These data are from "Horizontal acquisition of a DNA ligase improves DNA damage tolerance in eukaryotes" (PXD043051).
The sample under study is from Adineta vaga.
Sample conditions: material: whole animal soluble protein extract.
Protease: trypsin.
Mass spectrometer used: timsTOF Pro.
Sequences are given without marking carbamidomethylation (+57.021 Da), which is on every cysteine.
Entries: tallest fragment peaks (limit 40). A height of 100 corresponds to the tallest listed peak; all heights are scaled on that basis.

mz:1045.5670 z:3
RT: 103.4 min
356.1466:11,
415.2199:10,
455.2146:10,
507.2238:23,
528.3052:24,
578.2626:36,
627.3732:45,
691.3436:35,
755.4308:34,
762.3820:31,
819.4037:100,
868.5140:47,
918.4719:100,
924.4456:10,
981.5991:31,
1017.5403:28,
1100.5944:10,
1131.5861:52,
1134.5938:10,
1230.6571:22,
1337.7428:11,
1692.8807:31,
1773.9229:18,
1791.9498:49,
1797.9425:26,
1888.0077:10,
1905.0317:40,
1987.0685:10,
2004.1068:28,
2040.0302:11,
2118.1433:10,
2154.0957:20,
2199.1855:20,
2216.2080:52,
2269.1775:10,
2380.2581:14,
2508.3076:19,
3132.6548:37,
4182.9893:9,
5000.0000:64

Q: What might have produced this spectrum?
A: TLEALVQLLNNQPEEVLVNVVGALAECAK
Confidence in the match: 99%

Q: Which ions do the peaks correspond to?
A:
356.1466 int(PEE)
415.2199 b4
455.2146 int(PEEV)
507.2238 y4
528.3052 b5
578.2626 y5
627.3732 b6
691.3436 y6
755.4308 b7
762.3820 y7
819.4037 y8
868.5140 b8
918.4719 y9
981.5991 b9
1017.5403 y10
1131.5861 y11
1230.6571 y12
1337.7428 b12
1692.8807 b15
1791.9498 b16
1797.9425 y17
1888.0077 b17-NH3
1905.0317 b17
1987.0685 b18-NH3
2004.1068 b18
2040.0302 y19
2118.1433 b19
2154.0957 y20
2199.1855 b20-H2O
2380.2581 y22
2508.3076 y23

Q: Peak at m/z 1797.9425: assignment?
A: m/z: 1797.9425 | Ion: y17 | Description: the last 17 residues (PEEVLVNVVGALAECAK), charge 1+